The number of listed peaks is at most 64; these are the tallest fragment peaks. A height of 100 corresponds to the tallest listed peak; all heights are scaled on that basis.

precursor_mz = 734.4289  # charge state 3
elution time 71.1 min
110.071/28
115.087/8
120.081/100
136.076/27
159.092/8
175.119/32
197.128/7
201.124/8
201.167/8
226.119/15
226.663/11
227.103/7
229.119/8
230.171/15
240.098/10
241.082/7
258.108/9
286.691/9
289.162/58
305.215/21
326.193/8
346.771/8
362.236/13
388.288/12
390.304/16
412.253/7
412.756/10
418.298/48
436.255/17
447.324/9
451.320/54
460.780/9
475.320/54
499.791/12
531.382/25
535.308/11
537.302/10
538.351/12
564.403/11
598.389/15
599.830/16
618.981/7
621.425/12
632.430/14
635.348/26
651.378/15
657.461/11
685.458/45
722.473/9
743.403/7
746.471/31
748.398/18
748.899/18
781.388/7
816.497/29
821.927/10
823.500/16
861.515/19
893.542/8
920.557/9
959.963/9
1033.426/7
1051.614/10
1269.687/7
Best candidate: (+304.21)-ILTNFTGVMPPQFK(+304.21) (prob. 99%)
Molecular formula: C91[13C]14H167N19[15N]4O25S
Theoretical neutral mass: 2200.2575 Da
Explained intensity: 34%
Bond coverage: 10 of 13
Protein: CCR4-NOT transcription complex subunit 1 (CNOT1, A5YKK6)
Residues: 2164-2177
Matched peaks: 451.320 is y1 | 598.389 is y2 | 823.500 is y4 | 412.253 is y4 2+ | 920.557 is y5 | 460.780 is y5 2+ | 418.298 is b1 | 531.382 is b2 | 632.430 is b3 | 746.471 is b4 | 893.542 is b5 | 1051.614 is b7 | 390.304 is a1 | 120.081 is immonium F | 305.215 is tag ion

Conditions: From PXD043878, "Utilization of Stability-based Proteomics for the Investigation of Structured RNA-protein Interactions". The sample analysed here came from Homo sapiens. The sample: strain: LNCaP; material: nuclear lysate. Digestion protease: trypsin. Fragmentation: HCD; instrument: Orbitrap Exploris 480.